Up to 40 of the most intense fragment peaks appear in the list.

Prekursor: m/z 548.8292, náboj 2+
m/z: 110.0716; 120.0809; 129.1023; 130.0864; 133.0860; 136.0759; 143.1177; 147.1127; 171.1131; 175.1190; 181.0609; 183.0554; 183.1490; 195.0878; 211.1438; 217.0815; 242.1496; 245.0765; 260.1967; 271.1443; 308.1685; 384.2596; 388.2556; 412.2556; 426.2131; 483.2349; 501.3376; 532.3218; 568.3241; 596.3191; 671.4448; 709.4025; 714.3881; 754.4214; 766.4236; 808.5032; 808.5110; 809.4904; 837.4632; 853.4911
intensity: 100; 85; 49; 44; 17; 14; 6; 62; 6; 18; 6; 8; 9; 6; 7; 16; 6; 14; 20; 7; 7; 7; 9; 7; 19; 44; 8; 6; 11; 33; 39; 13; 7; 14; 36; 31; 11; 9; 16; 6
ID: [Formyl]-IFHGLLGALK [90%]
Modified residues: formylation on the N-terminus
Chemical formula: C53H85N13O12
Calculated monoisotopic mass: 1095.6441 Da
Error: -0.2 ppm
Matched intensity: 78%
Bonds covered: 8 of 9
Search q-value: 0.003
Protein: Bromodomain adjacent to zinc finger domain protein 1A (SFRICE_001954, A0A2H1VPS5)
Measured neutral mass: 1095.644 Da
Residues whose order the peaks leave open: I1-F2
Peak labels:
y1: 147.1127
y2: 260.1967
y4: 388.2556
y5: 501.3376
y7: 671.4448
y8: 808.5032
b3: 426.2131
b4: 483.2349
b5: 596.3191
b6: 709.4025
b7: 766.4236
b8: 837.4632
y1-H2O: 129.1023
y1-NH3: 130.0864
b2-H2O: 271.1443
a5: 568.3241
internal GL-CO: 143.1177
internal GL: 171.1131
internal HG: 195.0878
internal LGA: 242.1496
immonium H: 110.0716
immonium F: 120.0809

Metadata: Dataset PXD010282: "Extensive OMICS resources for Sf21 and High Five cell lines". The study covers Spodoptera frugiperda and Trichoplusia ni. Proteolysis was carried out with trypsin. Fragment m/z values are singly charged equivalents where a charge could be assigned, and as recorded otherwise.